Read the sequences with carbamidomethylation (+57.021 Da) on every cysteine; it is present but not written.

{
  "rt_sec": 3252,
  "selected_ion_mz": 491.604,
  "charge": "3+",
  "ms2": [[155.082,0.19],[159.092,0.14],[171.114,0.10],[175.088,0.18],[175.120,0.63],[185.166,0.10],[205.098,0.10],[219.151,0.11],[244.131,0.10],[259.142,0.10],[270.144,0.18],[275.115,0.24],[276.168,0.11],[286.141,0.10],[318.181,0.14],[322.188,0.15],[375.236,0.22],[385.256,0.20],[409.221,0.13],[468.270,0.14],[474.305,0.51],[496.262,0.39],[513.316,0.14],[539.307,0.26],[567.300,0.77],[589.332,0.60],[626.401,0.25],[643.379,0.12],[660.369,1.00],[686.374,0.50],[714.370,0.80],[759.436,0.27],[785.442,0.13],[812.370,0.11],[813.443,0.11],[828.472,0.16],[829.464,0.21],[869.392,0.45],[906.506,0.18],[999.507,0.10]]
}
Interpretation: RPGNAAFVADVVTR (confidence 99%)
Modified residues: none | Matched intensity: 71% | Cleavages seen: 9 of 13 | From protein: Uncharacterized protein (CHLRE_04g223450v5, A0A2K3DUE1) | Residues: 372-385 | Taxon: Chlamydomonas reinhardtii | Stretches of unproven order: R1-A5
Peak identities: internal-PG (155.082), internal-VA (171.114), y1 (175.120), y2-NH3 (259.142), y2 (276.168), internal-VAD (286.141), internal-AFV (318.181), y3 (375.236), a5 (468.270), y4 (474.305), b5 (496.262), a6 (539.307), b6 (567.300), y5 (589.332), y6 (660.369), a7 (686.374), b7 (714.370), y7 (759.436), a8 (785.442), b8 (813.443), y8 (906.506), b10 (999.507)

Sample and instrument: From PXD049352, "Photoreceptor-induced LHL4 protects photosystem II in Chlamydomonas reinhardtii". The sample was taken from Chlamydomonas reinhardtii. Protease for the digest: trypsin. Instrument = Orbitrap Exploris 480.